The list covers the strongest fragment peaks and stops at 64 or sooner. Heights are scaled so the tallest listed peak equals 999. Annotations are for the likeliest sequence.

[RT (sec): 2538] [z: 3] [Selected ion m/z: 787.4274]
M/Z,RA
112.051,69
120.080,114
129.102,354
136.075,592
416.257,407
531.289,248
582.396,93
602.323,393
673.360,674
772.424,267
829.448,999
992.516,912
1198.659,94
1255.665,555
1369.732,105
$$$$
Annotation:
mz,ion
416.257,y4
531.289,y5 +D
602.323,y6 +A
673.360,y7 +A
772.424,y8 +V
829.448,y9 +G
992.516,y10 +Y
582.396,b6
1198.659,b12
1255.665,b13 +G
136.075,imm(Y)
ID: KLGILGVDMEAAGIYGVAADLGAR
Match confidence: 90%
Chemical formula: C104H174N28O32S; Intensity explained: 89%; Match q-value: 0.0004; From protein: Purine nucleoside phosphorylase DeoD-type 2 (deoD2, Q9KNB2); Residues: 173-196; Organism: Vibrio cholerae; Residues the ladder does not order: K1-G6, V7-A12, L21-R24

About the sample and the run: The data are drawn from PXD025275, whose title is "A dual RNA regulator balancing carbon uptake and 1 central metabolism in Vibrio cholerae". Sample origin: Vibrio cholerae O1 biovar El Tor str. N16961. Anti-FLAG co-immunoprecipitation from mid-log LB cultures; SP3 cleanup, reduction, alkylation, trypsin digestion; nanoLC on Acclaim PepMap C18 (50 cm) coupled to Q Exactive Plus; Proteome Discoverer SequestHT search. Sample conditions: material: cell lysate immunoprecipitate; genotype: wild type with empty vector control; treatment: anti-FLAG pull-down; medium: LB; time: mid-log phase. Digestion of the proteins employed trypsin. Tandem mass spectra were obtained on Q Exactive Plus by means of HCD fragmentation.